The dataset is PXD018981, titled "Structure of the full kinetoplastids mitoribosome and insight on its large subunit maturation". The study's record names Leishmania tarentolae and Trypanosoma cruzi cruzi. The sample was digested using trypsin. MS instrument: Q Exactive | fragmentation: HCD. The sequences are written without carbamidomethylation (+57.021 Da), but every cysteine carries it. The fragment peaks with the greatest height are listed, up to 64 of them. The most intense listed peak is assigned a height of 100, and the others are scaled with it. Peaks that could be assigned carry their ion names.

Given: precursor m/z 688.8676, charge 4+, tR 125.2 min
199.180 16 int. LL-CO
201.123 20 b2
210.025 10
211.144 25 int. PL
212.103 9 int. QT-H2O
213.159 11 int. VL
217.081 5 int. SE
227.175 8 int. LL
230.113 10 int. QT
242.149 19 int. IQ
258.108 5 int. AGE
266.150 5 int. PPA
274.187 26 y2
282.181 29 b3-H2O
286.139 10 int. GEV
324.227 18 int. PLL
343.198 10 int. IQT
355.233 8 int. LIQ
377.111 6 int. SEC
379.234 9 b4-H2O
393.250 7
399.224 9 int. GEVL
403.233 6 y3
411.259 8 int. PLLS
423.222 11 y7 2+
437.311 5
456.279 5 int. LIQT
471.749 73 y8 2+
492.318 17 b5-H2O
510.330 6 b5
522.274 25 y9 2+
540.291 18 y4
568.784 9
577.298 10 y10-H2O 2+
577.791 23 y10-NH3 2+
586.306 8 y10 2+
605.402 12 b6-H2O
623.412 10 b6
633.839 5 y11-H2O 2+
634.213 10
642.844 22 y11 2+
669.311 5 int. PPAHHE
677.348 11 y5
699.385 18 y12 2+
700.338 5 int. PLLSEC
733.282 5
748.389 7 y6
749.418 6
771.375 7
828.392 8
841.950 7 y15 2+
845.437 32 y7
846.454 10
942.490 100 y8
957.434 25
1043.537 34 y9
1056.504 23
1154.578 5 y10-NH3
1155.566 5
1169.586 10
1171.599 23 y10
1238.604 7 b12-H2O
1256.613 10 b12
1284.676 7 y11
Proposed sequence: LSVPLLSECAGEVLIQTPPAHHEVR [0.99]
PTMs: only the fixed ones
Calculated monoisotopic mass: 2751.4378 Da
Precursor error: +1.3 ppm
Bond coverage: 16 of 24
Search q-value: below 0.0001
Order taken from the database: L1-S2, V3-L5, S7-A10, G11-E12, V24-R25